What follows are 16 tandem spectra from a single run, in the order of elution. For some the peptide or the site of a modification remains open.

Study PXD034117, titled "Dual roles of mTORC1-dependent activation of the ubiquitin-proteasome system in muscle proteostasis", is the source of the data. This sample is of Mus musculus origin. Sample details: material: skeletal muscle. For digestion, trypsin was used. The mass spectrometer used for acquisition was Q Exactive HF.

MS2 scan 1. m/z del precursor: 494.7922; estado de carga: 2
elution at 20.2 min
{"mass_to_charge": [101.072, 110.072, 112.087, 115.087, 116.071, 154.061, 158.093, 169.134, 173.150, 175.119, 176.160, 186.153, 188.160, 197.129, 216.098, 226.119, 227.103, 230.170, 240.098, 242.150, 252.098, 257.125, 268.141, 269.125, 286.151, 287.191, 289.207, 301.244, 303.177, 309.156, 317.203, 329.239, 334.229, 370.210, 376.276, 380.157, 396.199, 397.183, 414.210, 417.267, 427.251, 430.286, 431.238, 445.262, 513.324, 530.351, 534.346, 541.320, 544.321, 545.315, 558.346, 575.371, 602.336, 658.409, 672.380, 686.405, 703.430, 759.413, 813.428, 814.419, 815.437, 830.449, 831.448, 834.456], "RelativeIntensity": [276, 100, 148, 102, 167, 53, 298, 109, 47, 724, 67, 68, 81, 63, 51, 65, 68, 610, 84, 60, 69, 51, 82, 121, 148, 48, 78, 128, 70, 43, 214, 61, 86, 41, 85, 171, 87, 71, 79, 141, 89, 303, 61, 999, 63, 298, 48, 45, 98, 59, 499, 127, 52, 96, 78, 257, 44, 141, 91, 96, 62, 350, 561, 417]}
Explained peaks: no assignments
ID: not identified

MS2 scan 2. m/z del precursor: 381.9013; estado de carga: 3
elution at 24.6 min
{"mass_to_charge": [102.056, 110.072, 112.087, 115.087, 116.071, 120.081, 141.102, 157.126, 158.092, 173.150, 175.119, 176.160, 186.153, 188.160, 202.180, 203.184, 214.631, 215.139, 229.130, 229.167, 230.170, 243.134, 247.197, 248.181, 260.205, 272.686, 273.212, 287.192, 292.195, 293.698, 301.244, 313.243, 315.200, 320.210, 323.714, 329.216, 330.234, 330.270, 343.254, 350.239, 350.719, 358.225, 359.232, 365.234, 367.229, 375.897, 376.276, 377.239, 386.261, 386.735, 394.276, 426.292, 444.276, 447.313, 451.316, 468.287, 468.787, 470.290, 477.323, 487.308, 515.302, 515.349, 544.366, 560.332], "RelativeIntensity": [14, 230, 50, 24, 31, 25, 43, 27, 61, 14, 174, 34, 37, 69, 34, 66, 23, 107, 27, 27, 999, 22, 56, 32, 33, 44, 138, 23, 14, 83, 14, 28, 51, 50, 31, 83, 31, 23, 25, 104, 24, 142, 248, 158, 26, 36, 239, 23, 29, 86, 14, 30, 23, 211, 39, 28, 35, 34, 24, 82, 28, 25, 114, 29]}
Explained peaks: no assignments
ID: no confident match

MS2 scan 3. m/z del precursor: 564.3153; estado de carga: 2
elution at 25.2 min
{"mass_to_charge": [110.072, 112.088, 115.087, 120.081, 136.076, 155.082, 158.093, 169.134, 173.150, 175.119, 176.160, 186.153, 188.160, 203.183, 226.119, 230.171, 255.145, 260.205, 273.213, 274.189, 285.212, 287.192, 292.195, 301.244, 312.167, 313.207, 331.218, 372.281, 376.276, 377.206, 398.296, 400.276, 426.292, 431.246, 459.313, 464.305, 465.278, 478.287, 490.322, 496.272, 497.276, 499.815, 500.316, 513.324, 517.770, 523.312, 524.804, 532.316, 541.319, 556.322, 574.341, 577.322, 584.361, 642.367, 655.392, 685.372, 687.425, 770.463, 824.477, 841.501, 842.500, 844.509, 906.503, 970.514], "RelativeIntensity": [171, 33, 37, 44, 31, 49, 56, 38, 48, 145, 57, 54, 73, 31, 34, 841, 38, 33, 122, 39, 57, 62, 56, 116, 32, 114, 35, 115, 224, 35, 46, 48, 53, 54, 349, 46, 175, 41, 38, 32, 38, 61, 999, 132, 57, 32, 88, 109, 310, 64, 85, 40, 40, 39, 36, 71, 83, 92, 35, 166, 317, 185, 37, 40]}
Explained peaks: no assignments
ID: none found

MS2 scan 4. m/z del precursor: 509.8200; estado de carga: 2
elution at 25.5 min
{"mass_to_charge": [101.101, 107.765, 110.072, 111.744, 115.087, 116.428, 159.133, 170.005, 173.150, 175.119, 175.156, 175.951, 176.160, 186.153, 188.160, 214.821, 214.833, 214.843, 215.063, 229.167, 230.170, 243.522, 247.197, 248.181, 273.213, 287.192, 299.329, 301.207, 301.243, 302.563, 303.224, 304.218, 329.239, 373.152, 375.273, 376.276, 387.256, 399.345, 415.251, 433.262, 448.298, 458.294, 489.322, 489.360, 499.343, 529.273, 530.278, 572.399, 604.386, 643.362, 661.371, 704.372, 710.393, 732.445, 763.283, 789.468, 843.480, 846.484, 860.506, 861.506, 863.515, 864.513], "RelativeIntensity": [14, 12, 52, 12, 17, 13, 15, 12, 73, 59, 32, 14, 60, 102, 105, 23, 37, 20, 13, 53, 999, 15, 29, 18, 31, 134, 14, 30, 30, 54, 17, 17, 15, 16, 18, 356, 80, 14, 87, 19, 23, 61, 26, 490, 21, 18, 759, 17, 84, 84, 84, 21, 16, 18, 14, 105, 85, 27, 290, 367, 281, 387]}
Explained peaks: no assignments
ID: unknown

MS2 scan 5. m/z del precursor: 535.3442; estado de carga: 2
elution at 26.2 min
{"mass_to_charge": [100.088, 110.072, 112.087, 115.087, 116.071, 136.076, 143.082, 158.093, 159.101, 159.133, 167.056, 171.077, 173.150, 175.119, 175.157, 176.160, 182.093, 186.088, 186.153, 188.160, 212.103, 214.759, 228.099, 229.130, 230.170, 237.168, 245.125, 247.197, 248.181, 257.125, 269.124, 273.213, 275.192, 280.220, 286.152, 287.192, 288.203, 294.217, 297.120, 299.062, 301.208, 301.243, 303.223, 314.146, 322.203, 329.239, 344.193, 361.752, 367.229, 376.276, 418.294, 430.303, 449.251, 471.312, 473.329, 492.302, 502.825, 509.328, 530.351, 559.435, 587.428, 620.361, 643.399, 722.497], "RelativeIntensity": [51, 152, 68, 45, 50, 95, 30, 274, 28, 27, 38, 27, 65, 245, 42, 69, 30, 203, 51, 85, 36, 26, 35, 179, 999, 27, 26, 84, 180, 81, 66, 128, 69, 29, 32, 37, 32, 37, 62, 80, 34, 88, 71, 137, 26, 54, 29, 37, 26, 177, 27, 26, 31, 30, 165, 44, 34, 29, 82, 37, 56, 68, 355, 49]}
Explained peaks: no assignments
ID: unknown

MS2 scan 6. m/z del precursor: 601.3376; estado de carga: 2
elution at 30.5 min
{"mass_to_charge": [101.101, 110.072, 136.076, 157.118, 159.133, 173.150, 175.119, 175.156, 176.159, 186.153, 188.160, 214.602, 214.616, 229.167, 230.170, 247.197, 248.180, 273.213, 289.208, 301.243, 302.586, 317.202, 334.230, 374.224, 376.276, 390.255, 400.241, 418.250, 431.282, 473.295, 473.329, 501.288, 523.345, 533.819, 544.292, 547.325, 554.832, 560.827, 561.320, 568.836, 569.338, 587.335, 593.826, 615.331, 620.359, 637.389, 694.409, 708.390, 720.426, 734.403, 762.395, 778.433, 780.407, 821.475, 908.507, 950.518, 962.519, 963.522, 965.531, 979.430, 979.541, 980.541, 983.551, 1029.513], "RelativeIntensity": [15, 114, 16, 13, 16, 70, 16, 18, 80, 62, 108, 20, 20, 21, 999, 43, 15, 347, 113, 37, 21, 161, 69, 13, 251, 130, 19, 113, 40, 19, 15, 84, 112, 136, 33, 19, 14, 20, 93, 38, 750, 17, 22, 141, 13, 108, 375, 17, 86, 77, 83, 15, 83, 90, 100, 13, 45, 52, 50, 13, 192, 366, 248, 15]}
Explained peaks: no assignments
ID: unassigned

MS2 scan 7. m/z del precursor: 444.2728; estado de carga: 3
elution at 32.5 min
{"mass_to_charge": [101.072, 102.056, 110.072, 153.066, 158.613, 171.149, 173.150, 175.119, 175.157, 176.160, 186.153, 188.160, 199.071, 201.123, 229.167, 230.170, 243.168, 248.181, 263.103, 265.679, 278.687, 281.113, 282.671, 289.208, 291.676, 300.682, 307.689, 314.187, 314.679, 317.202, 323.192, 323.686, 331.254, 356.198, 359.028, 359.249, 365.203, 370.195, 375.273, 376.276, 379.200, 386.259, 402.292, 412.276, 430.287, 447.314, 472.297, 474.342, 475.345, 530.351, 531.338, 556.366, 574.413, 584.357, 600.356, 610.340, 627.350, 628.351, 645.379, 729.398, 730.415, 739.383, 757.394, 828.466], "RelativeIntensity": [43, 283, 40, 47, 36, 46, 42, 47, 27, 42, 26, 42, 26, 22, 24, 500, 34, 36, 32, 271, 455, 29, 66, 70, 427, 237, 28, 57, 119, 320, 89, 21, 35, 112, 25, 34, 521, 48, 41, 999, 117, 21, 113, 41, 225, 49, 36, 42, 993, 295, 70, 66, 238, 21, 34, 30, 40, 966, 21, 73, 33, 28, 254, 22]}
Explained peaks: no assignments
ID: not identified

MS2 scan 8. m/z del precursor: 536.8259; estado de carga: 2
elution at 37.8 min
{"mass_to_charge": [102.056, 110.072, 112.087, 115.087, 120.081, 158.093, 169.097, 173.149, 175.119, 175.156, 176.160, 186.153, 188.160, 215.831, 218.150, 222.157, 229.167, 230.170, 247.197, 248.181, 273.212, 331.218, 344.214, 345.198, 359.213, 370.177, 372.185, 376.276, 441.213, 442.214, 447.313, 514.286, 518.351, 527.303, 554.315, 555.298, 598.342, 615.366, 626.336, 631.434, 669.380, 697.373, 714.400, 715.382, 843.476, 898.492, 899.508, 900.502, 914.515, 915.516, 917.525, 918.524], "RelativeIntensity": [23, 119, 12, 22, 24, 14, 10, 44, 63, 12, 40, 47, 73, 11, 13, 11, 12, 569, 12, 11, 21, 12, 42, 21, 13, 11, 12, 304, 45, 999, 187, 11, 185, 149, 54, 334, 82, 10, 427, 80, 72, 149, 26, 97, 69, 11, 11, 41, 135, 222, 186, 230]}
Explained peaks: no assignments
ID: unassigned

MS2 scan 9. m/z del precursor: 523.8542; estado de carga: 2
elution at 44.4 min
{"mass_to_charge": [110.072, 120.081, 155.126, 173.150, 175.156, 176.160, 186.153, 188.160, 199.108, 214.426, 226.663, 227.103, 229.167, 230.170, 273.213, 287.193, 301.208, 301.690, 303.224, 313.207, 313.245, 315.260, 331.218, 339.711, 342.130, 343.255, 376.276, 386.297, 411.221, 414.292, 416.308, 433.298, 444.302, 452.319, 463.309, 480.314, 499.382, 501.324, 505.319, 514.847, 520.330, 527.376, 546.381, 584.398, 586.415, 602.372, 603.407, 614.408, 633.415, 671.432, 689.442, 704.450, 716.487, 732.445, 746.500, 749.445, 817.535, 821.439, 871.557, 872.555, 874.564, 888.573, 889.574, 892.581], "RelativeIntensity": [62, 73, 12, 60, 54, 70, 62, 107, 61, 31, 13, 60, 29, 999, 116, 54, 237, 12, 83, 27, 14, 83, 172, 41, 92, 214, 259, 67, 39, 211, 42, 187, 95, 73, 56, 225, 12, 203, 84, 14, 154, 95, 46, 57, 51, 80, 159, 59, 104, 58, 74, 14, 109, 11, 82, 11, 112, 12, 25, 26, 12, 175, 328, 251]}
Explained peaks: no assignments
ID: unknown

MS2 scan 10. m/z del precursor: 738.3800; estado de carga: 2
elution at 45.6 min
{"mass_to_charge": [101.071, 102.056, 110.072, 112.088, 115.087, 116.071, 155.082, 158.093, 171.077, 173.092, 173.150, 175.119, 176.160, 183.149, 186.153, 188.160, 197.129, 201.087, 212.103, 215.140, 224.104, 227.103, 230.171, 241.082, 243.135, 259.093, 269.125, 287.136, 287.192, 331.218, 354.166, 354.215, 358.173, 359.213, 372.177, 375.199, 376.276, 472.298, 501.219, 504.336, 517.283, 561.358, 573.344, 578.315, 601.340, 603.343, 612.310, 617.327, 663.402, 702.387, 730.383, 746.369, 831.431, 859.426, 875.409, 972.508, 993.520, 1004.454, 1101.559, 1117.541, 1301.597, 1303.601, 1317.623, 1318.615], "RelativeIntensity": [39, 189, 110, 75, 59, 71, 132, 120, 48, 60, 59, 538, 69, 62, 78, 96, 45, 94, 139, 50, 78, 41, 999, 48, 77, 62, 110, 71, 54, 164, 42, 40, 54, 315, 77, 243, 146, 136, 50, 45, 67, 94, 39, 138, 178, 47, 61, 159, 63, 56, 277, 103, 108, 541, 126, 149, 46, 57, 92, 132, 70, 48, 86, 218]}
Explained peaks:
175.119,y1 +R
1004.454,y8
1117.541,y9 +L
359.213,b1 +(+229.16)-E
472.298,b2 +L
158.093,y1-NH3
331.218,a1
102.056,immonium E
112.088,immonium R-NH3
230.171,cleaved tag
ID: (+229.16)-ELM(+15.99)TGYTM(+15.99)LR (25%) or something unlisted (75%)

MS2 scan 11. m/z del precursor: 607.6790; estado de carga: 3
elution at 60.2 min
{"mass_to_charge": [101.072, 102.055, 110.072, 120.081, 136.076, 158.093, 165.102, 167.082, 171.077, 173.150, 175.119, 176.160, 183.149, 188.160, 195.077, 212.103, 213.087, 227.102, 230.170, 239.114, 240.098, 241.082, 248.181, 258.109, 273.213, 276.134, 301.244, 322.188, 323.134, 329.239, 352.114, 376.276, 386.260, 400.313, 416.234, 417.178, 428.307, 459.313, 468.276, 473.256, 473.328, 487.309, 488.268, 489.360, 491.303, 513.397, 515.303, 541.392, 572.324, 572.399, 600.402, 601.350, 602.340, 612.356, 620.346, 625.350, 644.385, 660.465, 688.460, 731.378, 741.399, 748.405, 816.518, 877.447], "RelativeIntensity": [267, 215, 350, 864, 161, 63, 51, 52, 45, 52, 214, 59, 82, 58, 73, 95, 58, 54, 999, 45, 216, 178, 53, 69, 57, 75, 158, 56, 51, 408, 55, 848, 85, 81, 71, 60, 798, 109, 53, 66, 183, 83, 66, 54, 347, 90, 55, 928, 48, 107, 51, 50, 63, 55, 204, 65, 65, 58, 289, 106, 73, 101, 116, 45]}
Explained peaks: no assignments
ID: no reliable match

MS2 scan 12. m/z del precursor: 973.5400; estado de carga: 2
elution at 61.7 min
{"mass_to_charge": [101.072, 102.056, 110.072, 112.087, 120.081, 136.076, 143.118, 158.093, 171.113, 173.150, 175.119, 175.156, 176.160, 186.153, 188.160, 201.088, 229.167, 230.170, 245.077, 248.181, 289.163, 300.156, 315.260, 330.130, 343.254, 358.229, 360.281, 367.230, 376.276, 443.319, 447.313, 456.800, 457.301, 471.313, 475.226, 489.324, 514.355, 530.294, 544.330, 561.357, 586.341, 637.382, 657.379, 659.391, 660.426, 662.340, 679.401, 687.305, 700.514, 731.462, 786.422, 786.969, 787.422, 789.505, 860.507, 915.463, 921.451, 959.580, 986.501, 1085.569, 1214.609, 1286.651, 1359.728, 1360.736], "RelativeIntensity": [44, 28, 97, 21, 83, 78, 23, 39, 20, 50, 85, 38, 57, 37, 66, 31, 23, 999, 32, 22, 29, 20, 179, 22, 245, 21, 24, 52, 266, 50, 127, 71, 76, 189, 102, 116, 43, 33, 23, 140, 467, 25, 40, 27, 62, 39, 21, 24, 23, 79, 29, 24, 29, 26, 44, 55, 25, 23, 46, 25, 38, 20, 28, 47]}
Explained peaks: no assignments
ID: not identified
A peptide near this m/z would explain some peaks: (+229.16)-LQDAEEAVEAVNAK(+229.16)/2 at m/z 973.04, with y1 376.276, y2 447.313, b2 471.313, y3 561.357, b3 586.341, b4 657.379, y4 660.426, y5 731.462, b5 786.422, y6 860.507, b6 915.463, b7 986.501, b8 1085.569, b9 1214.609, y11 1359.728

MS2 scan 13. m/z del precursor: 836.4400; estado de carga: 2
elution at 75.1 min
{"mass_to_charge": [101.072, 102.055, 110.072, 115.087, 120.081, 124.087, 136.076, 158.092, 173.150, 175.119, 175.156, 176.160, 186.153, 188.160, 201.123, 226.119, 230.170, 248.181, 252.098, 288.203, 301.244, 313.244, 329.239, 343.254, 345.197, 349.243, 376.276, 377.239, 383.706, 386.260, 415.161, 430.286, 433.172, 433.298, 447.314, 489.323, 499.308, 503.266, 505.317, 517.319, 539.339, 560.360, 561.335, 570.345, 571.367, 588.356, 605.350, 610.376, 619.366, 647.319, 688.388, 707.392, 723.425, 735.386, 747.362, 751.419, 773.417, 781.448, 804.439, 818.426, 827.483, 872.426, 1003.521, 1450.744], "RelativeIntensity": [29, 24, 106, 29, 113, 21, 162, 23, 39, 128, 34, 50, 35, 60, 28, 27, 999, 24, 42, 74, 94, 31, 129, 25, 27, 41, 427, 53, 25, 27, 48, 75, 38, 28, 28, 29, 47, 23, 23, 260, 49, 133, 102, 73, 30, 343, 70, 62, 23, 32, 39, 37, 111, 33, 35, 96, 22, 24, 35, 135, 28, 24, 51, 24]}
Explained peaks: no assignments
ID: no peptide assigned

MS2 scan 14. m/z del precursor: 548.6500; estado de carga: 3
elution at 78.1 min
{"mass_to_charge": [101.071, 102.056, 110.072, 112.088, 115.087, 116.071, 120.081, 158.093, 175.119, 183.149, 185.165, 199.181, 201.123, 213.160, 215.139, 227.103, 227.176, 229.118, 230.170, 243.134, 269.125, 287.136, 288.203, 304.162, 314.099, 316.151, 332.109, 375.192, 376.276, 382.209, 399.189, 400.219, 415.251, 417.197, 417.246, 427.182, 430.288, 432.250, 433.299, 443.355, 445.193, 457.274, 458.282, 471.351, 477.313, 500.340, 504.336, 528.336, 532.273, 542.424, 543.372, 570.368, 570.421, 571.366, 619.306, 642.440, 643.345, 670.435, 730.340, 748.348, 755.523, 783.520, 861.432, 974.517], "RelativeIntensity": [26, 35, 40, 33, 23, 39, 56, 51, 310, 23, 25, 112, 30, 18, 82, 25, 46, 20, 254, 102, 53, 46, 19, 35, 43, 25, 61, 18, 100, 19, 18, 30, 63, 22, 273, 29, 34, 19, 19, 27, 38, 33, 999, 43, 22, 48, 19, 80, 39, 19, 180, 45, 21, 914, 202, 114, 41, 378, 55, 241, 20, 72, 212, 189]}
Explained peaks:
175.119,y1 +R
304.162,y2 +E
417.246,y3 +L
458.282,b2 +(+229.16)-VE
571.366,b3 +L
670.435,b4 +V
783.520,b5 +L
158.093,y1-NH3
287.136,y2-NH3
400.219,y3-NH3
430.288,a2
543.372,a3
642.440,a4
755.523,a5
185.165,int LV-CO
213.160,int LV
215.139,int EL-CO
227.103,int PE
243.134,int EL
102.056,immonium E
112.088,immonium R-NH3
230.170,cleaved tag
ID: (+229.16)-VELVLPESMLER (90%)

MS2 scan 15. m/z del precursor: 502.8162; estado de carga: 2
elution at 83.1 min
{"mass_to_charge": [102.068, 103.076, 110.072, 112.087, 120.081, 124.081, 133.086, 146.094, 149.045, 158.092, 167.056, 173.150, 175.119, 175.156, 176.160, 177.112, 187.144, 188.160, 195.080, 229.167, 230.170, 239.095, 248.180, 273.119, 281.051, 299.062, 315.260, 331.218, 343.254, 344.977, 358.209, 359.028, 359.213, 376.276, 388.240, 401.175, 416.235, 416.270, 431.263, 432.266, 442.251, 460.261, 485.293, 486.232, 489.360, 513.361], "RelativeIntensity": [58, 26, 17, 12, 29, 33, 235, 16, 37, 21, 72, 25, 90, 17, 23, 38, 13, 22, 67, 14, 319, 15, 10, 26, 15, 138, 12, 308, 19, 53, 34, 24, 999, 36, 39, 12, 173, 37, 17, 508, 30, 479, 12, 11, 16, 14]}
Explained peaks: no assignments
ID: none found

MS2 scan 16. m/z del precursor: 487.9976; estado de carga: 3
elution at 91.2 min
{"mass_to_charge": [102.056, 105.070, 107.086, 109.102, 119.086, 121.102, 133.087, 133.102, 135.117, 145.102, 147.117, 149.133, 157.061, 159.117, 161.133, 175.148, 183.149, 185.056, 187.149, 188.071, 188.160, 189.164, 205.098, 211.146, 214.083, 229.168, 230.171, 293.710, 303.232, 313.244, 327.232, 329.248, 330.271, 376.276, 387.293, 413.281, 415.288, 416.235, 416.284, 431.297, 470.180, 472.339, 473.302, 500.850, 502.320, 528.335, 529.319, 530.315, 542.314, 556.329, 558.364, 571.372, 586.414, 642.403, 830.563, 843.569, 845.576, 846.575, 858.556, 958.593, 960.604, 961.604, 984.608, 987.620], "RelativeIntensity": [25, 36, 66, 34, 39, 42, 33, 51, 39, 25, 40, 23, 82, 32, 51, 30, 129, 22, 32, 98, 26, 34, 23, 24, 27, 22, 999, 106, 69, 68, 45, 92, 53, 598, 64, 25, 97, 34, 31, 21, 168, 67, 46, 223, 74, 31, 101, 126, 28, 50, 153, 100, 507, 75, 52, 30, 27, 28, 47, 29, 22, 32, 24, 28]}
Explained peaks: no assignments
ID: unidentified